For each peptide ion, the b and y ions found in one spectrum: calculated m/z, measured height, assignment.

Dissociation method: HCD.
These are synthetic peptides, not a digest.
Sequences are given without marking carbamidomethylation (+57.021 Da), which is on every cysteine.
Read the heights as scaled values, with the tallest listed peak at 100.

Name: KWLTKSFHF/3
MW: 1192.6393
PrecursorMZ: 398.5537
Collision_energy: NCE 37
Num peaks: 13
166.086 29 y1
303.145 100 y2
315.182 5 b2
333.174 1 y5++
383.698 2 y6++
428.266 5 b3
450.214 15 y3
529.313 2 b4
533.279 1 y8++
537.246 23 y4
665.341 8 y5
766.388 10 y6
879.472 4 y7

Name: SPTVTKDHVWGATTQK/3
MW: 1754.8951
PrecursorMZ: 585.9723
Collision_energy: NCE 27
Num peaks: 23
147.113 83 y1
185.092 30 b2
286.140 10 b3
385.208 7 b4
396.206 8 y7++
433.722 14 b8++
445.740 12 y8++
477.267 7 y4
483.256 56 b9++
514.270 21 y9++
548.304 8 y5
576.296 26 b10++
604.807 8 b11++
605.325 50 y6
635.831 8 y11++
686.354 70 y12++
690.849 12 b13++
735.889 37 y13++
786.412 71 y14++
791.405 100 y7
866.437 28 b8
890.473 10 y8
965.505 7 b9

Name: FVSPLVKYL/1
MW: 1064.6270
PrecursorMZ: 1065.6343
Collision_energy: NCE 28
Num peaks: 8
334.176 33 b3
423.260 100 y3
431.229 20 b4
522.329 54 y4
544.313 87 b5
643.381 99 b6
732.465 61 y6
934.540 44 b8

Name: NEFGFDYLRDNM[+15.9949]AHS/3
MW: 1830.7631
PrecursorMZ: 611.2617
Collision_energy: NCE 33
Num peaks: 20
106.050 13 y1
243.109 96 y2
244.093 100 b2
314.146 17 y3
391.161 29 b3
423.680 3 y7++
461.181 3 y4
480.222 5 y8++
561.753 35 y9++
575.224 8 y5
619.267 40 y10++
692.801 21 y11++
721.312 100 y12++
794.846 68 y13++
795.338 50 b13++
846.352 5 y7
859.367 4 y14++
959.436 4 y8
1122.500 4 y9
1237.527 3 y10

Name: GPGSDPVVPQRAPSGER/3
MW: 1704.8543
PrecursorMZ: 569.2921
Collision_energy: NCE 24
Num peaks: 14
155.081 9 b2
175.119 3 y1
212.103 5 b3
299.135 7 b4
414.162 29 b5
499.262 19 y9++
548.797 4 y10++
610.283 2 b7
646.857 100 y12++
673.347 5 b14++
704.371 19 y13++
709.352 4 b8
747.887 7 y14++
776.397 29 y15++

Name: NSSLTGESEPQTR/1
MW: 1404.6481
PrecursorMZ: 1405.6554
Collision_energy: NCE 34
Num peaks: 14
175.119 21 y1
202.082 4 b2
276.167 6 y2
289.114 2 b3
501.278 100 y4
503.246 2 b5
630.321 4 y5
689.310 3 b7
717.353 31 y6
903.417 7 y8
905.385 3 b9
1004.464 4 y9
1117.548 3 y10
1204.580 3 y11

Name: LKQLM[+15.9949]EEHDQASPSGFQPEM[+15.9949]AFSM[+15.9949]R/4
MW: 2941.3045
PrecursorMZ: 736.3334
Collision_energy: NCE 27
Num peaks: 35
175.119 2 y1
205.097 3 y3++
242.186 3 b2
322.154 1 y2
370.245 2 b3
387.667 3 y6++
409.186 10 y3
452.189 1 y7++
476.226 2 b12+++
483.329 1 b4
500.715 100 y8++
537.587 1 b14+++
556.255 14 y4
556.595 1 b15+++
564.744 2 y9++
570.771 1 b9++
605.617 2 b16+++
627.292 13 y5
634.801 2 b10++
648.304 2 b17+++
670.319 7 b11++
713.835 28 b12++
758.832 1 y13++
762.362 1 b13++
774.327 15 y6
805.878 9 b14++
834.388 62 b15++
903.370 5 y7
907.923 28 b16++
971.952 28 b17++
1000.423 50 y8
1128.481 1 y9
1140.535 1 b9
1339.631 2 b11
1426.663 4 b12

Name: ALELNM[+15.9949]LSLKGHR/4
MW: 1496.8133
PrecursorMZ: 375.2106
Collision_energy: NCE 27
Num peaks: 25
156.593 4 y2++
175.119 34 y1
185.103 6 y3++
185.128 48 b2
249.151 22 y4++
305.693 20 y5++
312.178 10 y2
314.171 21 b3
319.848 1 y8+++
349.209 100 y6++
357.862 2 y9+++
369.199 92 y3
395.557 5 y10+++
405.751 59 y7++
479.269 43 y8++
497.294 50 y4
536.290 56 y9++
541.298 11 b5
592.832 20 y10++
593.829 4 b11++
610.378 18 y5
657.353 7 y11++
688.333 5 b6
697.410 32 y6
810.494 17 y7

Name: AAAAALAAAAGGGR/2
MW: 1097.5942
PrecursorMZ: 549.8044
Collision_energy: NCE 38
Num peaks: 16
143.081 40 b2
175.119 27 y1
214.119 84 b3
285.156 59 b4
346.183 21 y4
356.193 32 b5
417.220 26 y5
469.277 19 b6
488.258 32 y6
540.314 8 b7
559.295 67 y7
630.332 100 y8
743.416 71 y9
814.453 51 y10
885.490 18 y11
956.527 7 y12

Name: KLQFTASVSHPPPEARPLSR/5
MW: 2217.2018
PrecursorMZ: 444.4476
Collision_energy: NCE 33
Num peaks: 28
175.119 47 y1
236.648 1 y4++
242.186 6 b2
262.151 3 y2
309.179 1 y8+++
309.684 2 b5++
341.530 3 y9+++
350.217 17 y6++
370.245 10 b3
373.880 8 y10+++
375.235 3 y3
419.567 5 y11+++
438.253 2 b8++
448.577 4 y12+++
463.264 10 y8++
472.288 8 y4
481.600 3 y13+++
510.611 11 y14+++
511.791 33 y9++
517.313 11 b4
534.290 9 y15+++
560.317 100 y10++
567.973 2 y16+++
618.361 3 b5
628.847 4 y11++
672.363 7 y12++
689.398 3 b6
721.897 2 y13++

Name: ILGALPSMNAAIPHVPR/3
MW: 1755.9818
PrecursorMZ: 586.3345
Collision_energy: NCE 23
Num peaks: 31
175.119 1 y1
227.175 21 b2
254.653 1 y4++
272.172 6 y2
284.197 5 b3
303.180 3 y5++
355.234 23 b4
359.722 1 y6++
371.240 1 y3
468.318 13 b5
487.780 1 y9++
508.299 1 y4
553.300 1 y10++
565.371 1 b6
596.816 2 y11++
605.352 27 y5
645.343 100 y12++
693.882 1 b14++
701.885 19 y13++
718.436 2 y6
737.403 3 y14++
765.914 63 y15++
789.473 3 y7
822.456 8 y16++
860.510 2 y8
968.523 1 b10
974.553 2 y9
1039.560 2 b11
1152.645 1 b12
1192.625 1 y11
1289.678 1 y12

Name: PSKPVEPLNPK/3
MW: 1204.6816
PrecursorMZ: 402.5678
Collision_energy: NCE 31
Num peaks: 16
147.113 21 y1
157.097 7 b3++
185.092 8 b2
244.166 53 y2
284.676 48 y5++
313.187 18 b3
319.679 8 b6++
358.208 30 y3
368.205 7 b7++
424.747 5 b8++
447.258 22 y8++
471.293 15 y4
568.345 100 y5
638.351 7 b6
697.388 16 y6
893.509 19 y8

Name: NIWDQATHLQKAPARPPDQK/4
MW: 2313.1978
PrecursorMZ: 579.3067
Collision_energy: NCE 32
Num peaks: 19
147.113 48 y1
228.134 40 b2
275.171 46 y2
414.214 8 b3
454.751 36 y8++
490.270 16 y9++
618.346 9 y11++
634.338 62 y17+++
642.343 9 b17+++
696.364 69 y18+++
740.405 9 y6
743.418 21 y13++
793.942 13 y14++
811.442 10 y7
829.460 19 y15++
893.490 19 y16++
908.495 100 y8
951.003 26 y17++
979.532 24 y9

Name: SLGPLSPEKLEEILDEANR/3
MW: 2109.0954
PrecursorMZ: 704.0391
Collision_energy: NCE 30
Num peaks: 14
201.123 35 b2
355.198 39 b4
489.242 48 y4
604.269 97 y5
640.840 27 b12++
717.353 91 y6
729.875 20 y12++
778.402 100 y13++
821.918 59 y14++
878.460 21 y15++
926.986 27 y16++
955.497 75 y17++
959.479 27 y8
1088.522 29 y9